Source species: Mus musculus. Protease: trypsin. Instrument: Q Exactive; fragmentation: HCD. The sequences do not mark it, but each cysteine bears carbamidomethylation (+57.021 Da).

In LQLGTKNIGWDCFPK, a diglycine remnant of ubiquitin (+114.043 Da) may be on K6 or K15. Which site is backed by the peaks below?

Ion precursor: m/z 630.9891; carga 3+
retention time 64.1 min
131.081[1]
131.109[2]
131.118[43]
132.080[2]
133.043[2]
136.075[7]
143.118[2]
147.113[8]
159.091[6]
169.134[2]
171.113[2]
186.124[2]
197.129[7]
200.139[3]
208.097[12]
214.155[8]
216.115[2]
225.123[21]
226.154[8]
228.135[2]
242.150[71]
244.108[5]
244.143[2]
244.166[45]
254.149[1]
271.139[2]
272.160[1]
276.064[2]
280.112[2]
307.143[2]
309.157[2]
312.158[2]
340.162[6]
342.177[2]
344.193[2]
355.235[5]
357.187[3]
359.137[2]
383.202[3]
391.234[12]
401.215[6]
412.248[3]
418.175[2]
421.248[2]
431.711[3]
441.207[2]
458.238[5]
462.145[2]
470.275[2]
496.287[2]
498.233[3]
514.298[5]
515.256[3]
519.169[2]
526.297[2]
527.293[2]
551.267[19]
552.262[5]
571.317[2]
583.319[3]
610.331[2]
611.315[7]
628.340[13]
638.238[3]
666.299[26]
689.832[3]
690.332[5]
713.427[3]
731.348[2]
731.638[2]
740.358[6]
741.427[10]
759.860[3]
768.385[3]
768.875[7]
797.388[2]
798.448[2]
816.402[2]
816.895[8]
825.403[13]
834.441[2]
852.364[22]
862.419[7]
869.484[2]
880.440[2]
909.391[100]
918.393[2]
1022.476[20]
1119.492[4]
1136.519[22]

The peptide is LQLGTK[GG]NIGWDCFPK; the site is K6. The evidence from y2 at 244.166, y6 at 852.364 and y7 at 909.391 fits K6 and not K15.

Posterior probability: 99%
Marked peaks: 133.04 -> Imm-C(cam) | 143.12 -> internal-LG-CO | 147.11 -> y1 | 159.09 -> Imm-W | 171.11 -> internal-LG | 200.14 -> internal-NI-CO | 214.16 -> a2 | 216.12 -> internal-GW-CO | 225.12 -> b2-NH3 | 226.15 -> y2-H2O | 228.14 -> internal-NI | 242.15 -> b2 | 244.11 -> internal-GW | 244.17 -> y2 | 254.15 -> internal-LGT-H2O | 272.16 -> internal-LGT | 276.06 -> internal-DC | 344.19 -> internal-TK[GG] | 355.24 -> b3 | 357.19 -> internal-K[GG]N | 359.14 -> internal-GWD | 383.20 -> internal-GTK[GG]-H2O | 391.23 -> y3 | 401.22 -> internal-GTK[GG] | 418.18 -> y6-NH3++ | 458.24 -> internal-TK[GG]N | 462.15 -> internal-WDC | 470.28 -> internal-K[GG]NI | 514.30 -> internal-LGTK[GG] | 515.26 -> internal-GTK[GG]N | 519.17 -> internal-GWDC | 527.29 -> internal-K[GG]NIG | 551.27 -> y4 | 571.32 -> internal-TK[GG]NI | 689.83 -> y10++ | 731.35 -> y11-H2O++ | 740.36 -> y11++ | 759.86 -> y12-H2O++ | 816.40 -> y13-H2O++ | 816.90 -> y13-NH3++ | 825.40 -> y13++ | 852.36 -> y6 | 869.48 -> b7 | 880.44 -> y14-H2O++ | 909.39 -> y7 | 1022.48 -> y8 | 1119.49 -> y9-NH3 | 1136.52 -> y9